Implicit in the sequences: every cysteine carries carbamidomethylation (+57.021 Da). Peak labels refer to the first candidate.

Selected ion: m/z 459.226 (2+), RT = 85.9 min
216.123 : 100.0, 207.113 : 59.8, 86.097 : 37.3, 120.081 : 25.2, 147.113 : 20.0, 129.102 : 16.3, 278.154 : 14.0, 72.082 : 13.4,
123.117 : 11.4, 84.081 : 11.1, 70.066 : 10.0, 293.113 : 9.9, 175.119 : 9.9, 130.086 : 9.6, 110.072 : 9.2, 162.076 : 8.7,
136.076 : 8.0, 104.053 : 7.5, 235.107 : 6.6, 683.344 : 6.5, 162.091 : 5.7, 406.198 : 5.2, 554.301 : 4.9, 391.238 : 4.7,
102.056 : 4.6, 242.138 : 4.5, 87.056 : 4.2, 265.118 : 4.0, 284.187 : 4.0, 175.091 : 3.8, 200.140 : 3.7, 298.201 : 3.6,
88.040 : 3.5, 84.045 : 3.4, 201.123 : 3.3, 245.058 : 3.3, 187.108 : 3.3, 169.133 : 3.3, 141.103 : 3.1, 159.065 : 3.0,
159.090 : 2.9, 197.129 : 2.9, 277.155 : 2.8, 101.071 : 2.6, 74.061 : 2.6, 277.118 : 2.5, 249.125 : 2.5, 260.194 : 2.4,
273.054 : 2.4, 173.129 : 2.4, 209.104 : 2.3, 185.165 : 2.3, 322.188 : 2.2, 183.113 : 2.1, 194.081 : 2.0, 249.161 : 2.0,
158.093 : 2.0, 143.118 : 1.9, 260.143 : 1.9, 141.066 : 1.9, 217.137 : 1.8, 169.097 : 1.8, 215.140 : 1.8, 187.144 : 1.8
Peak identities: 147.113: y1, 278.154: y2, 391.238: y3, 554.301: y4, 683.344: y5, 235.107: b2, 129.102: y1-H2O, 130.086: y1-NH3, 260.143: y2-H2O, 207.113: a2, 406.198: internal-EYL, 84.045: Imm-E-H2O, 84.081: Imm-K-NH3, 86.097: Imm-L/I, 102.056: Imm-E, 104.053: Imm-M, 120.081: Imm-F, 136.076: Imm-Y
Top hit: SFEYLMK
Match probability: 99%
Modifications: none
Calculated monoisotopic mass: 916.4364 Da
Share of listed intensity explained: 47%
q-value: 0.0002
From protein: S5 DRBM domain-containing protein (sel-1, G5EFG0)
Residues: 350-356
Organism: Caenorhabditis elegans
Observed mass: 916.437 Da

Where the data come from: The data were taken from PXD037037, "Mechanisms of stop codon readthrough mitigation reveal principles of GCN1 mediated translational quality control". The study covers Caenorhabditis elegans and Homo sapiens. For digestion, trypsin was used. Setup: Q Exactive HF, HCD.